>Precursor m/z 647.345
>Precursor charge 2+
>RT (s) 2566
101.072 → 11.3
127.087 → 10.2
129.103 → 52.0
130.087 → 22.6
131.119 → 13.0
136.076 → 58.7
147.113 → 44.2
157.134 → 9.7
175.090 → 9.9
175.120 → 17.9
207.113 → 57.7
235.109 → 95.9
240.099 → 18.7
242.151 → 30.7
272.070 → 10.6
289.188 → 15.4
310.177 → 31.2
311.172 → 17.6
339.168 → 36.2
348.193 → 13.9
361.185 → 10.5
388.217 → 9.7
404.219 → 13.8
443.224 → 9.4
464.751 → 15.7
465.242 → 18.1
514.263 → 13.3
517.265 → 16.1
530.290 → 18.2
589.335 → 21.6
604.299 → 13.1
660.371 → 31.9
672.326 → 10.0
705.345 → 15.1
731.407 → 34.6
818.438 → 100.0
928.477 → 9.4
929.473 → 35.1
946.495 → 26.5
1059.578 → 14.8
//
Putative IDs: {"YALQSAAGKDAAK": "firm, 99%"}
Chemical formula: C56H92N16O19 | Calculated mass: 1292.6725 Da | Protein: Sister chromatid cohesion protein PDS5 homolog B (PDS5B, Q9NTI5) | Position in protein: 419-431 | Organism: Homo sapiens | Precursor neutral mass: 1292.675 Da | Residues whose order the peaks leave open: Y1-A2, G8-K9
Annotated peaks: [(101.072, "imm. Q"), (129.103, "y1-H2O"), (130.087, "y1-NH3"), (136.076, "imm. Y"), (147.113, "y1"), (207.113, "a2"), (235.109, "b2"), (242.151, "internal LQ"), (289.188, "y3"), (348.193, "b3"), (404.219, "y4"), (464.751, "y10-H2O++"), (465.242, "y10-NH3++"), (530.290, "y11++"), (589.335, "y6"), (660.371, "y7"), (731.407, "y8"), (818.438, "y9"), (928.477, "y10-H2O"), (929.473, "y10-NH3"), (946.495, "y10"), (1059.578, "y11")]

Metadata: The sample was obtained from Homo sapiens. Conditions of this sample: material: cell line; strain: IOSE397. Protein digestion was performed with trypsin. Fragmentation mode: HCD.